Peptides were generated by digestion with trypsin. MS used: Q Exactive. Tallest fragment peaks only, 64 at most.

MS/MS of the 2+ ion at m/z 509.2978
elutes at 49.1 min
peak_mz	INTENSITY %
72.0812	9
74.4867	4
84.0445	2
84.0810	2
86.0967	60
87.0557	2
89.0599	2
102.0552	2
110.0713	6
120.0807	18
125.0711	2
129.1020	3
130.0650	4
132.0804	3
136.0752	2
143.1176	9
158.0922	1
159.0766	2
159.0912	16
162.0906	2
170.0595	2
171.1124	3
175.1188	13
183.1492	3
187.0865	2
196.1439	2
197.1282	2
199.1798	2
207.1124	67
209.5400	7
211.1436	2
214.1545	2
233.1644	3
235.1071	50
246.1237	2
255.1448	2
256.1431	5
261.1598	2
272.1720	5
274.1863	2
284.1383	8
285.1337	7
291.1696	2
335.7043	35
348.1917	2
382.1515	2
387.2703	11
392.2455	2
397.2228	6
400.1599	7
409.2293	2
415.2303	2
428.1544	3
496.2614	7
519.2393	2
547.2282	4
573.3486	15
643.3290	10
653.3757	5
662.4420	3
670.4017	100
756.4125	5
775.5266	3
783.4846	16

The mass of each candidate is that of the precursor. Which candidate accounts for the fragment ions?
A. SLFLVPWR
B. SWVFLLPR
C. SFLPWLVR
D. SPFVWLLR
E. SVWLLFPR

The answer is C, SFLPWLVR. The b and y ions that match come to 4 for A, 2 for B, 10 for C, 1 for D and 2 for E.

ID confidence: 99%
Peaks accounted for: 72.0812 (Imm-V), 86.0967 (Imm-L/I), 120.0807 (Imm-F), 158.0922 (y1-NH3), 159.0912 (Imm-W), 175.1188 (y1), 183.1492 (internal-LP-CO), 207.1124 (a2), 211.1436 (internal-LP), 233.1644 (internal-FL-CO), 235.1071 (b2), 256.1431 (internal-PW-CO), 261.1598 (internal-FL), 274.1863 (y2), 284.1383 (internal-PW), 335.7043 (y5++), 348.1917 (b3), 387.2703 (y3), 392.2455 (y6++), 397.2228 (internal-LPW), 573.3486 (y4), 653.3757 (y5-NH3), 670.4017 (y5), 783.4846 (y6)